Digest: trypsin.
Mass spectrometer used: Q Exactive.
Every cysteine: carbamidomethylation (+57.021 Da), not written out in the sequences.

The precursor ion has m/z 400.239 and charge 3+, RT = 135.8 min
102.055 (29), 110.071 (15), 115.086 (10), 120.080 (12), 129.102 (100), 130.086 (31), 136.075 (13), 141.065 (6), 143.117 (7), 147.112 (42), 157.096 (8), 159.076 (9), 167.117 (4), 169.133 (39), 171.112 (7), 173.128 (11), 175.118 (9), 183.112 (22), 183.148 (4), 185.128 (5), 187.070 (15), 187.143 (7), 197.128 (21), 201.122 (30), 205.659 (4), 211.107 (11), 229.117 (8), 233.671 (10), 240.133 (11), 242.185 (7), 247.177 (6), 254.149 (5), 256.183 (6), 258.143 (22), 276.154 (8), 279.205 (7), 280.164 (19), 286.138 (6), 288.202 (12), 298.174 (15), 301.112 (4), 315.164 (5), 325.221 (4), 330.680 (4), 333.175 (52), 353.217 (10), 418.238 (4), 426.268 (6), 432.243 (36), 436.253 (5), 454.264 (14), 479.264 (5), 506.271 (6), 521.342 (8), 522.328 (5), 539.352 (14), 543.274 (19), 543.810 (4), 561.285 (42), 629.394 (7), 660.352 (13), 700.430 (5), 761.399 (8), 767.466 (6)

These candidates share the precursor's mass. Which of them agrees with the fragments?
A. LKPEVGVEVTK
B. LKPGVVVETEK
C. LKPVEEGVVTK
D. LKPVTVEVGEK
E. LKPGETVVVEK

D fits best. b and y ion matches: 3 for A, 4 for B, 4 for C, 12 for D and 4 for E.

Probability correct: 99%
Identified fragments: 147.112 (y1) | 276.154 (y2) | 333.175 (y3) | 432.243 (y4) | 561.285 (y5) | 660.352 (y6) | 330.680 (y6(2+)) | 761.399 (y7) | 479.264 (y9(2+)) | 242.185 (b2) | 539.352 (b5) | 767.466 (b7) | 129.102 (y1-H2O) | 130.086 (y1-NH3) | 258.143 (y2-H2O) | 315.164 (y3-H2O) | 543.274 (y5-H2O) | 521.342 (b5-H2O) | 522.328 (b5-NH3) | 280.164 (internal PVT-H2O) | 286.138 (internal EVG) | 298.174 (internal PVT) | 325.221 (internal KPV) | 426.268 (internal KPVT) | 102.055 (imm. E)